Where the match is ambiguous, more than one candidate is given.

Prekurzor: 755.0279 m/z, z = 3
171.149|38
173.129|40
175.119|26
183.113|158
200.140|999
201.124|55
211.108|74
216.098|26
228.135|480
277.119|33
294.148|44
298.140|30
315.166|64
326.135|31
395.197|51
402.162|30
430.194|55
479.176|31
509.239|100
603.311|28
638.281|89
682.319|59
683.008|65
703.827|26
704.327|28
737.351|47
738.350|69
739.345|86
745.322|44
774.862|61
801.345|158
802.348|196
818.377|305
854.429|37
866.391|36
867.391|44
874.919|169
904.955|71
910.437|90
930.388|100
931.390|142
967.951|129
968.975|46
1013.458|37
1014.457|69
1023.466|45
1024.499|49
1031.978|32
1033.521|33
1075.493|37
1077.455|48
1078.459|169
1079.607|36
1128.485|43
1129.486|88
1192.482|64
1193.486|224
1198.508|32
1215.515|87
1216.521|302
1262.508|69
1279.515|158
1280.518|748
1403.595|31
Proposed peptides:
1) LSQDAISAAGN(deam)ATDKTDGIEER 0.90
Mods: deamidation on N11
Formula: C91H151N27O40
Error: +0.3 ppm
Share of listed intensity explained: 20%
Cleavages seen: 11 of 21
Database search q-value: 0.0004
Precursor neutral mass: 2262.062 Da
Order not fixed by the main ion series: G10-D17, G18-E21
Fragment ions: 175.119: y1 +R, 603.311: y5, 703.827: y13^2, 739.345: y14^2 +A, 774.862: y15^2 +A, 818.377: y16^2 +S, 874.919: y17^2 +I, 910.437: y18^2 +A, 967.951: y19^2 +D, 1031.978: y20^2 +Q, 1075.493: y21^2 +S, 201.124: b2 +LS, 1023.466: y20-NH3^2, 183.113: b2-H2O, 173.129: a2, 402.162: int SQDA, 704.327: y13^2 13C

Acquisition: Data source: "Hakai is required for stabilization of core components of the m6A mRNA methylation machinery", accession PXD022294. Taxon: Drosophila melanogaster. Proteins were proteolysed with trypsin. Mass spectrometer: Q Exactive Plus. Fragmentation method: HCD.